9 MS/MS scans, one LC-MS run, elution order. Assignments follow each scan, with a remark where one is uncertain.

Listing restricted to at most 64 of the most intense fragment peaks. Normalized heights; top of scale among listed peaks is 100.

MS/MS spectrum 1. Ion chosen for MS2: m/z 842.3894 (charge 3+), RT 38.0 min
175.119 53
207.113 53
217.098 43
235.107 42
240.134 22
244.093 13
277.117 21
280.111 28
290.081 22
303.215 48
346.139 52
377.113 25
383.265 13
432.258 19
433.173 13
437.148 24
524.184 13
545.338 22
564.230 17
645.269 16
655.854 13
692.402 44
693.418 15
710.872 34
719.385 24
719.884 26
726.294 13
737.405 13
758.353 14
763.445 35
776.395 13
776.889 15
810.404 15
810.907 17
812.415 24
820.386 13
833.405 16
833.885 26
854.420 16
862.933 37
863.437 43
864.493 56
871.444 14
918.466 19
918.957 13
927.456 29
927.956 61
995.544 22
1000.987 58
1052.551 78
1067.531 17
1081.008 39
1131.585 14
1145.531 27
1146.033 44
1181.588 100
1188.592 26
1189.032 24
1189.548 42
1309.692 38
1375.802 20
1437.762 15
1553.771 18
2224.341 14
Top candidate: FSEC(+57.02)FETADQKEGMTAFLEKR selected as M+1 (0.99)
Monoisotopic mass: 2523.1410 Da; From protein: short-chain-enoyl-CoA hydratase (crt, E6MHW1); Position in protein: 230-250
Explained peaks:
y1	175.12
a2	207.11
b2-H2O	217.10
b2	235.11
DQ internal	244.09
FE internal	277.12
EC(+57.02) internal	290.08
y2	303.22
b3-H2O	346.14
SEC(+57.02) internal	377.11
y3	432.26
EC(+57.02)F internal	437.15
b4	524.18
y4	545.34
y5	692.40
y12-NH3++	710.87
y12++	719.39
y12++ M+1	719.88
y6	763.45
y13++	776.89
y14++	812.42
y15-NH3++	854.42
y15++	862.93
y15++ M+1	863.44
y7	864.49
y16-H2O++	918.47
y16-NH3++	918.96
y16++	927.46
y16++ M+1	927.96
y8	995.54
y17++	1000.99
y9	1052.55
y18++	1081.01
y19++	1145.53
y19++ M+1	1146.03
y10	1181.59
y20++	1189.03
y11	1309.69
y12	1437.76

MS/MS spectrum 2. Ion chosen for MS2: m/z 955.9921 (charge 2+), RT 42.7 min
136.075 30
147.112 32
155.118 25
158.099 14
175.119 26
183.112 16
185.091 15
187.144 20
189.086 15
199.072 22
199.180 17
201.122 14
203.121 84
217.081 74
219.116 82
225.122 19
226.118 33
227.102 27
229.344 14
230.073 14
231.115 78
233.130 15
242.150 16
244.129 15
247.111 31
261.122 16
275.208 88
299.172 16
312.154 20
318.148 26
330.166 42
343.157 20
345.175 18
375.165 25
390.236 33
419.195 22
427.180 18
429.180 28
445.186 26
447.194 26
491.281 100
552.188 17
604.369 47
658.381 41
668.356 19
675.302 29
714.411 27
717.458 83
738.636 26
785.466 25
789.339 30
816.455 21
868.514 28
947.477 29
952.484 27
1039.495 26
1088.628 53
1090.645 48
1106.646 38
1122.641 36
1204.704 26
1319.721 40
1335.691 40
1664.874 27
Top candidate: none found

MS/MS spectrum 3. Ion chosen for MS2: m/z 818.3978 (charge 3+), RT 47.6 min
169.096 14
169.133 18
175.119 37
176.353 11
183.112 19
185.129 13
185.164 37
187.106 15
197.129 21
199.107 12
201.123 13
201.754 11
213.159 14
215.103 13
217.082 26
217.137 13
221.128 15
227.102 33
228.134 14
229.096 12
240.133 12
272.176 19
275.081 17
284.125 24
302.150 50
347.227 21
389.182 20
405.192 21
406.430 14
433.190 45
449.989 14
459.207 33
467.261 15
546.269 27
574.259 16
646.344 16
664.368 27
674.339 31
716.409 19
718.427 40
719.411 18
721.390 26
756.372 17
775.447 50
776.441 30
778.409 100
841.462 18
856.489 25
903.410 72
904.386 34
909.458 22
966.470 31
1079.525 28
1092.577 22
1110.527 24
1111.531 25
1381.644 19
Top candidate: VIPGFMIQGGDPEGSGMGGPGYSIK selected as M+2 (0.90)
Monoisotopic mass: 2450.1610 Da; From protein: Peptidyl-prolyl cis-trans isomerase (HMP0721_0451, E6MEL8); Position in protein: 51-75
Explained peaks:
a2	185.16
b2	213.16
PEG internal	284.13
PGF internal	302.15
y3	347.23
PGFM internal	433.19
y6	664.37
y7	721.39
y8	778.41
y9	909.46
y10	966.47
y12	1110.53
y12 M+1	1111.53
b14-NH3	1381.64

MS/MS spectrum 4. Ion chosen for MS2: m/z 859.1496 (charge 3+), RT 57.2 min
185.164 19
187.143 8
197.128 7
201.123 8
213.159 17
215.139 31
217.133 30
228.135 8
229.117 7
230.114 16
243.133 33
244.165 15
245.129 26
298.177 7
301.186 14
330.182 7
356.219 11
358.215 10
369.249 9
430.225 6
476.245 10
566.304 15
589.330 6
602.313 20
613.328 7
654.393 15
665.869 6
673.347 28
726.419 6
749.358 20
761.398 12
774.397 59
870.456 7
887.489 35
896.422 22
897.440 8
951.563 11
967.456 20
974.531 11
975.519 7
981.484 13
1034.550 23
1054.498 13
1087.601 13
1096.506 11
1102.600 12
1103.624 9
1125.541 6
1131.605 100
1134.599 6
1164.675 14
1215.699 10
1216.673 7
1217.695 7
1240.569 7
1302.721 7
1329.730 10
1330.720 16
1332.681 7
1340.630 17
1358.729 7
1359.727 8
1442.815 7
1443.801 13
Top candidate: IELSSTLKTEINLPFITATAEGPK selected as M+2 (0.90)
Monoisotopic mass: 2572.4000 Da; From protein: Chaperone protein DnaK (dnaK, E6MK02); Position in protein: 243-266
Explained peaks:
LS internal	201.12
a2	215.14
PF-CO internal	217.13
IN internal	228.14
b2	243.13
y2	244.17
PF internal	245.13
y3	301.19
b3	356.22
LPF internal	358.22
y4	430.23
y11++	566.30
y6	602.31
b6-H2O	613.33
y7	673.35
y8	774.40
y9-NH3	870.46
y9	887.49
y10	1034.55
b10	1102.60
y11	1131.61
b12	1329.73
y13	1358.73
y13 M+1	1359.73
b13	1442.82

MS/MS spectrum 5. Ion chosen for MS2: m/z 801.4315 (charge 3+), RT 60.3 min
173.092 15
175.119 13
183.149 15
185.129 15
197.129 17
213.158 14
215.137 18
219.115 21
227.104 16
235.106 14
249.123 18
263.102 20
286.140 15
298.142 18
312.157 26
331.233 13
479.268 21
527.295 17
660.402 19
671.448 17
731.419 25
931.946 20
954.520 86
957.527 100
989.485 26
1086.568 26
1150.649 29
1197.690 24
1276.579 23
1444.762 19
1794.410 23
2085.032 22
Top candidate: LLRLEDVDLTFEPEALSEIAK selected as M+1 (0.90)
Monoisotopic mass: 2400.2788 Da; From protein: ATP-dependent Clp protease ATP-binding subunit ClpX (clpX, E6MEH1); Position in protein: 337-357
Explained peaks:
AL internal	185.13
LT-H2O internal	197.13
LT internal	215.14
EP internal	227.10
TF internal	249.12
PEA internal	298.14
y3	331.23
y9++	479.27
y6	660.40
y7	731.42
b8	954.52
y9	957.53
y10	1086.57
b10-H2O	1150.65
b12	1444.76

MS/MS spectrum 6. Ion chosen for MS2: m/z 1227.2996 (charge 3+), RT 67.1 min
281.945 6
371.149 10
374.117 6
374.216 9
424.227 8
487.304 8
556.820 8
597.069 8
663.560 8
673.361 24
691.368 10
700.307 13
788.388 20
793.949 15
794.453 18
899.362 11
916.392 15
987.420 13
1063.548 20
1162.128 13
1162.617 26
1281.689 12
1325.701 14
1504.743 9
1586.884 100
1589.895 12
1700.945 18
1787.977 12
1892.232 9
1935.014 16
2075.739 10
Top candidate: INVDEESELAQQFQIM(+15.99)SIPTLLVFKDGEIAQR selected as M+2 (0.60) / INVDEESELAQQFQ(+0.98)IM(+15.99)SIPTLLVFKDGEIAQR selected as M+1 (0.15) / INVDEESELAQQ(+0.98)FQIM(+15.99)SIPTLLVFKDGEIAQR selected as M+1 (0.05) / INVDEESELAQ(+0.98)QFQIM(+15.99)SIPTLLVFKDGEIAQR selected as M+1 (0.05)
The extra dalton could be deamidation or an isotope peak.
From protein: Thioredoxin (trxA, E6MII7); Position in protein: 56-87
Explained peaks for the leading candidate:
DEE internal	374.12
y3	374.22
b4-H2O	424.23
y4	487.30
y6	673.36
b6	700.31
y7	788.39
y14++	793.95
y14++ M+1	794.45
b8-NH3	899.36
b8	916.39
y9	1063.55
y10	1162.62
y14	1586.88

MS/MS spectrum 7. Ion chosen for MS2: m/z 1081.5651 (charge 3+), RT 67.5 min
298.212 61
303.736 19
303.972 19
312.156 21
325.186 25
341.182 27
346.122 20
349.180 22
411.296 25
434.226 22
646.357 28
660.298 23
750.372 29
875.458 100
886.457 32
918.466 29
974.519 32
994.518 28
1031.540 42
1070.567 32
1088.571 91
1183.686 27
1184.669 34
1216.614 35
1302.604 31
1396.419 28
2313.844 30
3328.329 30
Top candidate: VVVLPN(+0.98)LYGDIITDEAAELQGGVGTAGSANIGK (0.80) / VVVLPNLYGDIITDEAAELQGGVGTAGSANIGK selected as M+1 (0.10)
The extra dalton could be deamidation or an isotope peak.
From protein: Dehydrogenase, isocitrate/isopropylmalate family (HMP0721_0767, E6MFI4); Position in protein: 276-308
Explained peaks for the leading candidate:
b3	298.21
TDE internal	346.12
b4	411.30
y7	646.36
y10	875.46
y11	974.52
y12	1031.54
y13-H2O	1070.57
y13	1088.57
b11	1184.67
y14	1216.61

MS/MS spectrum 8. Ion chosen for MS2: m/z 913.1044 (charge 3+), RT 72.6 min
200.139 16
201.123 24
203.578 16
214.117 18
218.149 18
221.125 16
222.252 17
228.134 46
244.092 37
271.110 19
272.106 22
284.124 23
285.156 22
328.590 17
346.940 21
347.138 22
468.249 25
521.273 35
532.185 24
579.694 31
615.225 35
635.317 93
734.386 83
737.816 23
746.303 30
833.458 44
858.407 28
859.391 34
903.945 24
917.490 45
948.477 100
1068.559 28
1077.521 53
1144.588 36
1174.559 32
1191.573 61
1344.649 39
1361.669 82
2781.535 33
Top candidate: ASMPGMMDTILN(+0.98)LGLNEDVVNTMAAK (0.65) / ASMPGMMDTILNLGLNEDVVNTMAAK selected as M+1 (0.25)
The extra dalton could be deamidation or an isotope peak.
From protein: Pyruvate, phosphate dikinase (ppdK, E6MEY3); Position in protein: 107-132
Explained peaks for the leading candidate:
y2-H2O	200.14
y2-NH3	201.12
VN internal	214.12
y2	218.15
LN internal	228.13
NE internal	244.09
b3-H2O	272.11
GLN internal	285.16
NTM internal	347.14
y5	521.27
PGMMD internal	532.19
y6	635.32
y7	734.39
y8	833.46
y9	948.48
y10	1077.52
y11	1191.57
y13-NH3	1344.65
y13	1361.67

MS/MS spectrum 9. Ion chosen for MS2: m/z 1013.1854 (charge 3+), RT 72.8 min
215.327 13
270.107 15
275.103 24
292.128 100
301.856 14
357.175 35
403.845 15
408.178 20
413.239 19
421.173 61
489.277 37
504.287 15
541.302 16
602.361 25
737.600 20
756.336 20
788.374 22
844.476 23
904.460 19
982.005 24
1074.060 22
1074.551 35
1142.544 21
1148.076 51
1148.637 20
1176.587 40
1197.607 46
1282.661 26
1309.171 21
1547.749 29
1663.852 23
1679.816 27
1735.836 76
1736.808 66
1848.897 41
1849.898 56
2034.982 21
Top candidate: YQELQDIIAILGMEELSDEDKLTVNR selected as M+2 (0.90)
Monoisotopic mass: 3034.5169 Da; From protein: ATP synthase subunit beta (atpD, E6MDW3); Position in protein: 369-394
Explained peaks:
b2-NH3	275.10
b2	292.13
LQD internal	357.18
DIIA internal	413.24
b3	421.17
y4	489.28
y5	602.36
b9	1074.55
y10	1176.59
y13	1547.75
y15	1735.84
y16	1848.90
y16 M+1	1849.90

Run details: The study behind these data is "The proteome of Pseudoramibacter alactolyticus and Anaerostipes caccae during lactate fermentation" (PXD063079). The study covers Anaerostipes caccae and Pseudoramibacter alactolyticus. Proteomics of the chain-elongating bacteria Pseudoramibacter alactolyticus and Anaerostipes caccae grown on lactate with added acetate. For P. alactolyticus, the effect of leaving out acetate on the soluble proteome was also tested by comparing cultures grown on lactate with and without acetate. Experimental condition: material: cells; time: mid-exponential phase. Protein cleavage by trypsin. The fragmentation method was HCD, and the measurements were made on Q Exactive.